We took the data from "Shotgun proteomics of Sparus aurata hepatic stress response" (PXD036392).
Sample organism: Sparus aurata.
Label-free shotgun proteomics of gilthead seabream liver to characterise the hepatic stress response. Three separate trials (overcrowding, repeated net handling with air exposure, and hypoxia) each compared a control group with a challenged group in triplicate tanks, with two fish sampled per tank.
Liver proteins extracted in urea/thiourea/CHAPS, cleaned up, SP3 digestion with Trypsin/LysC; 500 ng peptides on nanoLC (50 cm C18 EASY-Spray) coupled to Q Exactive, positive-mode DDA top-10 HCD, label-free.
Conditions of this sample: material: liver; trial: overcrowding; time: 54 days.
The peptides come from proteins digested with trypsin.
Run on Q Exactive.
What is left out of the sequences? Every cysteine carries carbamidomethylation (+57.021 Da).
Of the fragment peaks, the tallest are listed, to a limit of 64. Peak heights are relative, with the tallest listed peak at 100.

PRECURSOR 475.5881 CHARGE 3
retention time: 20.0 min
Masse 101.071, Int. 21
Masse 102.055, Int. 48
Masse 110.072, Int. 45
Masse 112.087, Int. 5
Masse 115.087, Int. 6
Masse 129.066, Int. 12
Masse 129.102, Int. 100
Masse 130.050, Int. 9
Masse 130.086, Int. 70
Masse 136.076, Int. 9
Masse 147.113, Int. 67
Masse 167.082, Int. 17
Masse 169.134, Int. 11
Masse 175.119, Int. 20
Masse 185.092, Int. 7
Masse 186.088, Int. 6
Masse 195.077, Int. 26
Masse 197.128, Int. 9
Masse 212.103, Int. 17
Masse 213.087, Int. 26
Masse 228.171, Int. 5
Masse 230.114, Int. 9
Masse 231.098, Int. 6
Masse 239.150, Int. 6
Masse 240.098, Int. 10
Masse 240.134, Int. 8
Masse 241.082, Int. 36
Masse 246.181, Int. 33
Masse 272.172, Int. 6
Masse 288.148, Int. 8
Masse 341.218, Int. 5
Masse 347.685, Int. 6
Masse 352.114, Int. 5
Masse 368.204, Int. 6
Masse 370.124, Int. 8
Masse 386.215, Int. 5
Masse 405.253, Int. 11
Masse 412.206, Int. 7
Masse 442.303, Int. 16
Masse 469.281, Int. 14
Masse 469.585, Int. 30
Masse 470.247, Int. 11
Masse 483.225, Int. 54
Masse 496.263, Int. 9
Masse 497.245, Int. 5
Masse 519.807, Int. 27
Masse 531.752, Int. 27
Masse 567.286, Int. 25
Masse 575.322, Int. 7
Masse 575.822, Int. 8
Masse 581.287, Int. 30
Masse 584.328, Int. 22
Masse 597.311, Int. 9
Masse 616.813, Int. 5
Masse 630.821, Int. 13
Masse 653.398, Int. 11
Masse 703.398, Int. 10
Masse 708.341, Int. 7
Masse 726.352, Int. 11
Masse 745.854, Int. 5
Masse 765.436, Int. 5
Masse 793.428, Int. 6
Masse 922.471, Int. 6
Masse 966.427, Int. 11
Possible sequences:
1. QEETQRPNPVVK (99%)
PTMs: none | Elemental formula: C60H101N19O21 | Error: +0.4 ppm | Matched intensity: 71% | Backbone bonds with an ion: 8 of 11 | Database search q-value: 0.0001 | Protein's organism: Sparus aurata | Precursor neutral mass: 1423.742 Da | Residues the ladder does not order: Q1-E2, P7-N8, P9-V10
Annotated peaks: 101.071 (a1), 102.055 (Imm-E), 112.087 (Imm-R-NH3), 129.102 (y1-H2O), 130.086 (y1-NH3), 147.113 (y1), 169.134 (int(PV-CO)), 197.128 (int(PV)), 212.103 (int(PN)), 213.087 (int(ET-H2O)), 228.171 (y2-H2O), 230.114 (a2), 231.098 (int(ET)), 240.098 (b2-H2O), 241.082 (b2-NH3), 246.181 (y2), 368.204 (int(RPN)), 370.124 (b3-NH3), 386.215 (int(TQR)), 405.253 (y7++), 442.303 (y4), 469.281 (y8++), 469.585 (parent-H2O+++), 483.225 (b8-H2O++), 496.263 (int(QRPN)), 519.807 (y9++), 531.752 (b9-H2O++), 575.322 (y10-H2O++), 575.822 (y10-H2O++ isotope), 581.287 (b10-H2O++), 584.328 (y10++), 630.821 (b11-H2O++), 653.398 (y6), 966.427 (b8-NH3)